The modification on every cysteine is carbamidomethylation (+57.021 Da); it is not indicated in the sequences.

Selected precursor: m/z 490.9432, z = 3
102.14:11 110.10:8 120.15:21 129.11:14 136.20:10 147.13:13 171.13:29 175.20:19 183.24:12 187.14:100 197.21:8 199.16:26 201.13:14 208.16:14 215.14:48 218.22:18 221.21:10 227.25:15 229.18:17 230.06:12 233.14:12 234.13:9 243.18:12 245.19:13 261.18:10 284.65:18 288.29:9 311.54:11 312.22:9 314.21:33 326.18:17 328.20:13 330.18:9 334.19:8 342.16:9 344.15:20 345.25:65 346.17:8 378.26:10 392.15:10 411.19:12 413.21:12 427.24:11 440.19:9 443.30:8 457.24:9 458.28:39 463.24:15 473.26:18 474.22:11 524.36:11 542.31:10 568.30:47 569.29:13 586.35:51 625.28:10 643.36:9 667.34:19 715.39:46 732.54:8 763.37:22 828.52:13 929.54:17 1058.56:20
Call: DVVVETLEQLGIR
Match confidence: 0.99
Competing matches: n/a
PTMs: none | Molecular formula: C64H111N17O22 | Theoretical neutral mass: 1469.8090 Da | Error: -0.8 ppm | Bond coverage: 11 of 12 | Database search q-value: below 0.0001 | Neutral mass: 1469.808 Da | Order not fixed by the main ion series: D1-V2
Assignments: a2 = 187.14, y3 = 345.25, y5 = 586.35, b2 = 215.14, y5-H2O = 568.30, y6 = 715.39, y4 = 458.28, b3 = 314.21, y9 = 1058.56, y1 = 175.20, y8 = 929.54, y3-NH3 = 328.20, y7 = 828.52, b4 = 413.21, b5 = 542.31, b6-H2O = 625.28, b6 = 643.36, y2 = 288.29, b8++ = 443.30

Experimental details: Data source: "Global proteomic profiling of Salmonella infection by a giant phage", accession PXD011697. Sample organism: Salmonella phage SPN3US. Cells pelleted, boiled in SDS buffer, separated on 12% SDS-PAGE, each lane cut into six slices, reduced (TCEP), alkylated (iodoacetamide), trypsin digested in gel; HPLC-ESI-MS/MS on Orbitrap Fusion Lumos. Sample conditions: material: cells; medium: M9CA medium with glucose. Protein digestion was performed with trypsin. Tandem mass spectra were obtained on Orbitrap Fusion Lumos. Expect fragment mass errors of up to 0.5 m/z.